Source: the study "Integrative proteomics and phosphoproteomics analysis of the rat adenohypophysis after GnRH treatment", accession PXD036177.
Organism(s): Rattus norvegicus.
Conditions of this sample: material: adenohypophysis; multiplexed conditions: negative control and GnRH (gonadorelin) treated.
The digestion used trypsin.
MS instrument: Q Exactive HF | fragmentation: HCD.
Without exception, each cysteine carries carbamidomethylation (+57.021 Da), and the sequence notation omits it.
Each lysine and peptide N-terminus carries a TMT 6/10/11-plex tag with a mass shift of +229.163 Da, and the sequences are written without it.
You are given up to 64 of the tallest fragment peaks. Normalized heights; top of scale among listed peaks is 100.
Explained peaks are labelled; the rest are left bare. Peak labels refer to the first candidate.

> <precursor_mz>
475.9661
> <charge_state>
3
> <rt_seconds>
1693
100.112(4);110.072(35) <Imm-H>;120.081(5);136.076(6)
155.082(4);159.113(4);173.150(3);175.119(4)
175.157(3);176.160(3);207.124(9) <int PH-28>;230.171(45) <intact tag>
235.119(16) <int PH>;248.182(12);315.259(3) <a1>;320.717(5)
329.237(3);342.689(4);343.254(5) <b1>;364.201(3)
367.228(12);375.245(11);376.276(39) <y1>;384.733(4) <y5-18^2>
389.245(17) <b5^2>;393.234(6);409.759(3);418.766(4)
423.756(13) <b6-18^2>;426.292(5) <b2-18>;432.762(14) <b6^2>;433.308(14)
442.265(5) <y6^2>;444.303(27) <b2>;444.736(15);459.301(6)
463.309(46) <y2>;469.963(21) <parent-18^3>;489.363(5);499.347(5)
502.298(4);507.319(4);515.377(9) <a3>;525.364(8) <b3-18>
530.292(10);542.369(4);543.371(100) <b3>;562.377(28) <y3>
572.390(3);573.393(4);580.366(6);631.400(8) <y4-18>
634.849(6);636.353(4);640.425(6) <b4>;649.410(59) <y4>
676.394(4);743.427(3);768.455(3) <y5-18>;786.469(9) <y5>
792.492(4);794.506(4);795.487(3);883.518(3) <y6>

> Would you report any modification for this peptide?
No, nothing to report.

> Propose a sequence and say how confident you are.
ITVPHSVSK 0.99